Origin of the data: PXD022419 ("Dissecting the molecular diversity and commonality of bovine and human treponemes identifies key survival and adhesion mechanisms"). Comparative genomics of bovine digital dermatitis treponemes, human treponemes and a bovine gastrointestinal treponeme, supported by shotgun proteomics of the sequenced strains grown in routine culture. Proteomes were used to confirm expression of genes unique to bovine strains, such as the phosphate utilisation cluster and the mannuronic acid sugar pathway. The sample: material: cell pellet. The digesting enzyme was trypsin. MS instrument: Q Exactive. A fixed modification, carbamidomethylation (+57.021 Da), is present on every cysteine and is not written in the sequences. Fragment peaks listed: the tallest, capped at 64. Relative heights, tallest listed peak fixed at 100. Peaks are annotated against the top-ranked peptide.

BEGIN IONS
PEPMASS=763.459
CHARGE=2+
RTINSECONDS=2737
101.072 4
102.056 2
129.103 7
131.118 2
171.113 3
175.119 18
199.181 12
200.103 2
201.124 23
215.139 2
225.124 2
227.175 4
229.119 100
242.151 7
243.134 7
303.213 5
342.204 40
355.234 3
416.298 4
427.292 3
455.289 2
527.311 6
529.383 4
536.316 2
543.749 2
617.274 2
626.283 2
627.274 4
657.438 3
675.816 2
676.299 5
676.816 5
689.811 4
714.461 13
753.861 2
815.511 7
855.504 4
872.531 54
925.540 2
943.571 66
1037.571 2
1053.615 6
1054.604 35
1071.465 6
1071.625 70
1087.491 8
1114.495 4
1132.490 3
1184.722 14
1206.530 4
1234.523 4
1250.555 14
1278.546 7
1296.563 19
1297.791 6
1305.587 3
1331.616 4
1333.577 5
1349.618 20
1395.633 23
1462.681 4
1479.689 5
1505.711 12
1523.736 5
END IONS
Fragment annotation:
y1	175.12
y2	303.21
y3	416.30
y4	529.38
y5	657.44
y6	714.46
y7	815.51
y8	872.53
y9	943.57
y10	1071.63
y10^2	536.32
y11	1184.72
y12	1297.79
b2	229.12
b3	342.20
b4	455.29
y8-NH3	855.50
y10-H2O	1053.62
y10-NH3	1054.60
y10-H2O^2	527.31
a2	201.12
a4	427.29
internal LI-CO	199.18
internal QA	200.10
internal EL-CO	215.14
internal EL-H2O	225.12
internal LI	227.18
internal IQ	242.15
internal EL	243.13
internal LIQ	355.23
immonium Q	101.07
immonium E	102.06
Peptide call: VELIQAGTGQLLKR (secure, 99%)
Modifications: none
Molecular formula: C67H120N20O20
Matched intensity: 73%
Bond coverage: 12 of 13
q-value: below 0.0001
Source protein: ABC transporter, solute-binding protein (FUT82_08720, A0A0B7GSH4)
Location: 57-70
Stretches of unproven order: V1-E2